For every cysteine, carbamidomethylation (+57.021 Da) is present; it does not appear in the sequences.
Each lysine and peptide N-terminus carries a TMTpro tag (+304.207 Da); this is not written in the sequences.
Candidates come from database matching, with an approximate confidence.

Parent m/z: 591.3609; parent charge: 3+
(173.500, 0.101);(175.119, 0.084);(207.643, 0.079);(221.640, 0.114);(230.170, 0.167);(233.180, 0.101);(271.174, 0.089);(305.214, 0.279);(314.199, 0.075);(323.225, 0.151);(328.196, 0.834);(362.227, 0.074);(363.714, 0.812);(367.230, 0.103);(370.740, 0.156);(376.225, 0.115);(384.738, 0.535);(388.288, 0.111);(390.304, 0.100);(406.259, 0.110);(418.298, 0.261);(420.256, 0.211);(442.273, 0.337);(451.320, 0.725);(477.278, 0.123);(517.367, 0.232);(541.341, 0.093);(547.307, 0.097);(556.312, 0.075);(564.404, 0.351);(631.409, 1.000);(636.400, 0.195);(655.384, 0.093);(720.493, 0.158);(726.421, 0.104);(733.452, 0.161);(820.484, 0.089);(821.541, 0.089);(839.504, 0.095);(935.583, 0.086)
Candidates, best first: {"HVNALISPGQK": "99%"}
Formula: C67[13C]14H136N18[15N]4O21
Intensity explained: 49%
Cleavages seen: 9 of 10
Species: Rattus norvegicus
Measured neutral mass: 1771.061 Da
Ions assigned:
  221.640 b1^2+
  271.174 b2^2+
  305.214 tag ion
  328.196 b3^2+
  363.714 b4^2+
  367.230 y4^2+
  420.256 b5^2+
  442.273 b1
  451.320 y1
  541.341 b2
  636.400 y3
  655.384 b3
  726.421 b4
  733.452 y4
  820.484 y5
  839.504 b5

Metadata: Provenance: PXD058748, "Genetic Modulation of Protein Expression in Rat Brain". In terms of species, the sample is from Rattus norvegicus. Recorded for this sample: material: whole brain. Proteins were proteolysed with trypsin. Recorded with HCD fragmentation (instrument: Orbitrap Fusion).